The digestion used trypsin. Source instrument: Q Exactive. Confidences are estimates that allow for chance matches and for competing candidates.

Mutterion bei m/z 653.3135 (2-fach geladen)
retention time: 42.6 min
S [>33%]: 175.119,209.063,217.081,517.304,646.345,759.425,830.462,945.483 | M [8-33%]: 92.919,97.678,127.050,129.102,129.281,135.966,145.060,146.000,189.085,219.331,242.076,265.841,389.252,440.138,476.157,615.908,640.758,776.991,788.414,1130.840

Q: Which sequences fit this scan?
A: GSDTDAIEQTIR
Certainty: almost certain
Runners-up: none close

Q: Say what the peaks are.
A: b2-H2O = 127.050 | b2 = 145.060 | y1 = 175.119 | internal DT-CO = 189.085 | internal DT = 217.081 | b3-H2O = 242.076 | y3 = 389.252 | b5 = 476.157 | y4 = 517.304 | y5 = 646.345 | y6 = 759.425 | y7 = 830.462 | y8 = 945.483

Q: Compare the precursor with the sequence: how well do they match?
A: Computed m/z 653.3177, giving -6.4 ppm error.

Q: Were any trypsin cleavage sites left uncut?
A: No, none.

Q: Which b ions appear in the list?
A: b2 and b5.